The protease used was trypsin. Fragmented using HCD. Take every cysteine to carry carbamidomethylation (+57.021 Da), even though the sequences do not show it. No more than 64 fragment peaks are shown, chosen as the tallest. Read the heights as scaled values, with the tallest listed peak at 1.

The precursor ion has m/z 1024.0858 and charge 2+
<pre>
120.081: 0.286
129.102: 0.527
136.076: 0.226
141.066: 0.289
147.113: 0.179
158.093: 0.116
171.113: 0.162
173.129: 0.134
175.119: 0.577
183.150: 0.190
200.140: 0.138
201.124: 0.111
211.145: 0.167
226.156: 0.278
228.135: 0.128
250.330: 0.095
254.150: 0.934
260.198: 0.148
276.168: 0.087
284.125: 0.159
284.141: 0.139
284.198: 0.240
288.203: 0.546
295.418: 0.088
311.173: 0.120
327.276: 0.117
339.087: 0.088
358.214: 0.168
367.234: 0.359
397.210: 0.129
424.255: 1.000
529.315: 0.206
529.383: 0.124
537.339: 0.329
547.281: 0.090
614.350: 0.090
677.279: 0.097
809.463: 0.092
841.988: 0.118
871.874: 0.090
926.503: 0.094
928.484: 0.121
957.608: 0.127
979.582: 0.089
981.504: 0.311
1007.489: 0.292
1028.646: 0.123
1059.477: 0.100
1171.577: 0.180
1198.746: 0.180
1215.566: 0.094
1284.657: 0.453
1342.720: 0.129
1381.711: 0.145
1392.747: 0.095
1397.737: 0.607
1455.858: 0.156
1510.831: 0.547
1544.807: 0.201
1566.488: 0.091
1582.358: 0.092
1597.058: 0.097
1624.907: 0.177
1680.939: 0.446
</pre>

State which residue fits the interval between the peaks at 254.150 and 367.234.
The residue mass of leucine or isoleucine (L/I) is 113.084, which matches the gap of 113.084.

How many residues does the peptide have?
It contains 17 residues.

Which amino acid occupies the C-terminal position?
It is arginine (R).

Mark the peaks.
175.119  y1 +R
288.203  y2 +L
928.484  y7
1171.577  y9 +NE
1284.657  y10 +L
1397.737  y11 +L
1510.831  y12 +I
1680.939  y14 +GL
141.066  b1 +(+43.01)-P
254.150  b2 +L
367.234  b3 +L
424.255  b4 +G
537.339  b5 +L
158.093  y1-NH3
226.156  a2
171.113  int(LG)
200.140  int(LN-CO)
228.135  int(LN)
284.198  int(LLG)
120.081  imm F
136.076  imm Y

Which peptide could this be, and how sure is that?
(+43.01)-PLLGLILLNEKYFSDLR
Confidence: 0.99

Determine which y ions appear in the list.
y1, y2, y7, y9, y10, y11, y12 and y14.

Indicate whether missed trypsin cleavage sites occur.
1 in total, after K11.

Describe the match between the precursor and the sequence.
Taking 1024.0830 as the calculated m/z, the error equals +2.8 ppm.